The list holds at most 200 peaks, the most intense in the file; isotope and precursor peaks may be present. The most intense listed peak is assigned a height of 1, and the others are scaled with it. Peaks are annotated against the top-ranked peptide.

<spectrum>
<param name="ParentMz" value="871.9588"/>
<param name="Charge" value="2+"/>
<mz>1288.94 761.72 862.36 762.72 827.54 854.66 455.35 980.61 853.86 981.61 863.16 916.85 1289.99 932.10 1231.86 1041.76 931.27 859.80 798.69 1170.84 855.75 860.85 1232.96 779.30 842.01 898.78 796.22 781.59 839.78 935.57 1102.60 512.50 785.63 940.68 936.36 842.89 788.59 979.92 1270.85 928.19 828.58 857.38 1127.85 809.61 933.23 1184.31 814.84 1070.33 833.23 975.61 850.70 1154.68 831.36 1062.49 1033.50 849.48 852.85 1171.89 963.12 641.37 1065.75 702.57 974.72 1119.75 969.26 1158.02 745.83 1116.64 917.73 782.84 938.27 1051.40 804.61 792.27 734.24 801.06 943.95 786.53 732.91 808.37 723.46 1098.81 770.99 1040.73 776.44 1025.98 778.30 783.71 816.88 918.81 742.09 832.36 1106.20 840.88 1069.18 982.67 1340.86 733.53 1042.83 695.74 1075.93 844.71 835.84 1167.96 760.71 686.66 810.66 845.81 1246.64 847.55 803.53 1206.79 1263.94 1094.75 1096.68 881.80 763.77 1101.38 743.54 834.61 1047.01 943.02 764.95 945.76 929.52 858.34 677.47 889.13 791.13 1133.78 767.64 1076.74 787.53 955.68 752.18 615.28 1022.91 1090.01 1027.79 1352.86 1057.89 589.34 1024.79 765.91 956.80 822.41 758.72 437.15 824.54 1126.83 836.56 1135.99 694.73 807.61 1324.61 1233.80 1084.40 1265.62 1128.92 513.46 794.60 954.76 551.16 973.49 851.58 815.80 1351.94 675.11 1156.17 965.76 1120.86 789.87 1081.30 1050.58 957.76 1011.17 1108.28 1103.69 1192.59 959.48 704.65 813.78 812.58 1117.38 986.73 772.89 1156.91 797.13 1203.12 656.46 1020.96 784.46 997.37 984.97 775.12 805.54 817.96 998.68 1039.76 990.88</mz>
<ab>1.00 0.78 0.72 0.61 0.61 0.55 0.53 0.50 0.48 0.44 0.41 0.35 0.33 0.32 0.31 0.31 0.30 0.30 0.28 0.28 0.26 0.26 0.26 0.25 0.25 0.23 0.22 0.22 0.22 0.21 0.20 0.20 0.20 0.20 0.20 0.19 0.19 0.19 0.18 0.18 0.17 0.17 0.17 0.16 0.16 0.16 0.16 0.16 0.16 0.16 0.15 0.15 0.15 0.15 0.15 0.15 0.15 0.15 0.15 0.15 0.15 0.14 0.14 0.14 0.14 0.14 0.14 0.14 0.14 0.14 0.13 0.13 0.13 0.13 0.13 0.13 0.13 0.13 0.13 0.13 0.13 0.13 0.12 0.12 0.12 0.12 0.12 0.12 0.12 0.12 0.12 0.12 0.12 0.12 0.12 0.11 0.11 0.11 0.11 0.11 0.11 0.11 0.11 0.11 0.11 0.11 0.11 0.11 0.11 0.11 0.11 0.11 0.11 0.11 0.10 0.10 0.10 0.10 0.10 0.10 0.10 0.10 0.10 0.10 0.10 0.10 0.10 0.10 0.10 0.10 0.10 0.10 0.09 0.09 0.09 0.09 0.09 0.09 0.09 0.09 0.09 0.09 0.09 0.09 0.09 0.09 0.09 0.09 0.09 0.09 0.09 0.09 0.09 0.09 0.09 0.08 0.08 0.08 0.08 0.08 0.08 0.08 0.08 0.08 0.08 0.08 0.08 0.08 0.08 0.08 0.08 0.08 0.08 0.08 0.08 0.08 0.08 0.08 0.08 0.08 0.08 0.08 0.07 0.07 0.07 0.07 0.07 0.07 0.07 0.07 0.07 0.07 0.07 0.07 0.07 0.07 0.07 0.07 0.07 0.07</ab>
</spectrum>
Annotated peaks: 455.35 (y4), 512.50 (y5 +G), 641.37 (y6 +E), 827.54 (y7 +W), 940.68 (y8 +L), 1041.76 (y9 +T), 1170.84 (y10 +E), 1340.86 (y12 +GL), 702.57 (b7), 803.53 (b8 +T), 916.85 (b9 +L), 1231.86 (b11 +WE), 1288.94 (b12 +G), 513.46 (y5 isotope), 828.58 (y7 isotope), 917.73 (b9 isotope), 1042.83 (y9 isotope), 1171.89 (y10 isotope), 1232.96 (b11 isotope), 1289.99 (b12 isotope)
Proposed sequence: AAFLGLETLWEGPPNK
Est. probability: 99%
Alternative assignments: none
Modifications: none
Monoisotopic mass: 1741.9039 Da
Share of listed intensity explained: 18%
Protein: Protein kinase domain-containing protein (SELMODRAFT_174753, D8RVV4)
Residues: 451-466

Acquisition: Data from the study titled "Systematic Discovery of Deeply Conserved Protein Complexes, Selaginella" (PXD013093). The sample was sourced from Selaginella moellendorffii. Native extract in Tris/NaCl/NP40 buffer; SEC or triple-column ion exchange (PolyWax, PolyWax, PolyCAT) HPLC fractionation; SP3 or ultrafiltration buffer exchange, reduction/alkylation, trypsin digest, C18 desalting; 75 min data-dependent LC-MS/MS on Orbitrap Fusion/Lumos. Recorded for this sample: run type: fraction series; material: green tissue; extract: native protein extract, size exclusion chromatography; fraction: SEC fraction 04. Proteins were subjected to digestion with trypsin. Tandem mass spectra were obtained on Orbitrap Fusion Lumos. Fragment tolerance: 0.5 m/z.